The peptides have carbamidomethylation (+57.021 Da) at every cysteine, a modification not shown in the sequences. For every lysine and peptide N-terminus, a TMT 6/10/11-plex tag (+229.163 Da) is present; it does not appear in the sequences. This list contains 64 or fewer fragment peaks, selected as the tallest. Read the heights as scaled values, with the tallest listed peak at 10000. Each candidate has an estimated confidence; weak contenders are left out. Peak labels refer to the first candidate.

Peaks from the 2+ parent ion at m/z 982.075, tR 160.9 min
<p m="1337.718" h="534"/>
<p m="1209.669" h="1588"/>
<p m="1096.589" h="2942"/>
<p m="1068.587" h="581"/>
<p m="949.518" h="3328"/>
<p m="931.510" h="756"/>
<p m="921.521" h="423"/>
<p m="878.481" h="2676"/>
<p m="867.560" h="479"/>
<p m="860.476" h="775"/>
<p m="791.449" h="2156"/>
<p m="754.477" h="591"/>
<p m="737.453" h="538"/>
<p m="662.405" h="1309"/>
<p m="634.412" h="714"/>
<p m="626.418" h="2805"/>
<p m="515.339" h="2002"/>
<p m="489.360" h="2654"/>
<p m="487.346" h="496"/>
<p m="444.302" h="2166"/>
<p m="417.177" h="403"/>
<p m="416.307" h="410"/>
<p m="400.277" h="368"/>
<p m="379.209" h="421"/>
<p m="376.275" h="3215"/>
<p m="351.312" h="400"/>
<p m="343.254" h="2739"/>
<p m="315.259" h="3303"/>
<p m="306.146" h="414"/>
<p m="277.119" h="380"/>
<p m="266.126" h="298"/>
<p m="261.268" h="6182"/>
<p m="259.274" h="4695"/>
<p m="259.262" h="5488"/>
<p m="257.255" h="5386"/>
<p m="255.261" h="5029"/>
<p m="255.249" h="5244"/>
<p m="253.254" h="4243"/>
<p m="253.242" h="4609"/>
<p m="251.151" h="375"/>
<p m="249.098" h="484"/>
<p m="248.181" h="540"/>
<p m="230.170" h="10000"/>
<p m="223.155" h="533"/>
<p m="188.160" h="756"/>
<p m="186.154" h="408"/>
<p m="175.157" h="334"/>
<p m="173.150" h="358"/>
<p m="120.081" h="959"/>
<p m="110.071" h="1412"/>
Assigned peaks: 376.275 = y1 +K, 489.360 = y2 +I, 626.418 = y3 +H, 754.477 = y4 +Q, 867.560 = y5 +L, 343.254 = b1 +I, 444.302 = b2 +T, 515.339 = b3 +A, 662.405 = b4 +F, 791.449 = b5 +E, 878.481 = b6 +S, 949.518 = b7 +A, 1096.589 = b8 +F, 1209.669 = b9 +L, 1337.718 = b10 +Q, 737.453 = y4-NH3, 860.476 = b6-H2O, 931.510 = b7-H2O, 315.259 = a1, 416.307 = a2, 487.346 = a3, 634.412 = a4, 921.521 = a7, 1068.587 = a8, 223.155 = internal HI-CO, 251.151 = internal HI, 266.126 = internal QH, 277.119 = internal FE, 306.146 = internal SAF, 379.209 = internal LQH, 110.071 = H immonium, 120.081 = F immonium, 230.170 = tag ion
Top candidate: ITAFESAFLQHIK
ID confidence: 99%
Mods: only the fixed ones
Chemical formula: C87[13C]8H149N19[15N]2O23
Calculated monoisotopic mass: 1962.1344 Da
Bonds covered: 12 of 12
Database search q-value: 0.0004
From protein: ATP synthase subunit alpha (MGAL_10B056553, A0A8B6CRC1)
Residues: 502-514
Organism: Mytilus galloprovincialis

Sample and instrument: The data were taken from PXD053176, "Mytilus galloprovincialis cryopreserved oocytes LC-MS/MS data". The sample was sourced from Mytilus galloprovincialis. Recorded for this sample: material: oocytes; multiplexed conditions: seawater control, DMSO 1.5 M, ethylene glycol 1.5 M, each cryoprotectant with flash freezing or monitored slow freezing; fraction: 8. Digestion protease: trypsin. Spectrometer: LTQ Orbitrap Elite.